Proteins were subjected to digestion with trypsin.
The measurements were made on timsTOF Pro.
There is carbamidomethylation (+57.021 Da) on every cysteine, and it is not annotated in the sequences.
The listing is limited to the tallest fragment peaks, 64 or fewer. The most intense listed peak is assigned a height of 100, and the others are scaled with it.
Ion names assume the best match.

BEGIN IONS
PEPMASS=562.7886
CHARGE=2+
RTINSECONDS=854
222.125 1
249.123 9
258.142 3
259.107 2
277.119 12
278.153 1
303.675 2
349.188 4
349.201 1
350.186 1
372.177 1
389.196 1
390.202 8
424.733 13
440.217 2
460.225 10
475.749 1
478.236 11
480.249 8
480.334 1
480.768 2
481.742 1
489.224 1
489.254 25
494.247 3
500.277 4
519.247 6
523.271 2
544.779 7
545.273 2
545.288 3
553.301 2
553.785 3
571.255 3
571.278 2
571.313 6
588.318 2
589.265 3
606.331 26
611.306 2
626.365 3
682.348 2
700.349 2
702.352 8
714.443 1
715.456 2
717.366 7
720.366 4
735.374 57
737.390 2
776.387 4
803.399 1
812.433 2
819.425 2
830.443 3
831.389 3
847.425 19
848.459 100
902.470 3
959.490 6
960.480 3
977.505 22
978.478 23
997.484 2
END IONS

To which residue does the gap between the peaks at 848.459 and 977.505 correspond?
The gap amounts to 129.046; the matching residue is glutamate (E) at residue mass 129.043.

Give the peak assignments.
278.153,y2
349.188,y3
478.236,y4
606.331,y5
735.374,y6
848.459,y7
424.733,y7 2+
977.505,y8
489.254,y8 2+
277.119,b2
390.202,b3
519.247,b4
776.387,b6
847.425,b7
460.225,y4-H2O
588.318,y5-H2O
717.366,y6-H2O
830.443,y7-H2O
959.490,y8-H2O
960.480,y8-NH3
480.249,y8-H2O 2+
259.107,b2-H2O
249.123,a2
819.425,a7
553.785,p-H2O 2+
372.177,internal ELE
500.277,internal ELEK

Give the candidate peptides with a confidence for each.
{"FELEKEAMK": "99%"}

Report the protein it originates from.
glucan 1,3-beta-glucosidase (BOH78_2598, A0A099P0V1, Pichia kudriavzevii), residues 95 to 103.

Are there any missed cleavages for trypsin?
After K5; 1 in total.

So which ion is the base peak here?
Ion: y7. m/z: 848.459. Corresponds to the last 7 residues (LEKEAMK), charge 1+.

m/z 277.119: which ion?
The signal at m/z 277.119 corresponds to b2, namely the first 2 residues (FE), charge 1+.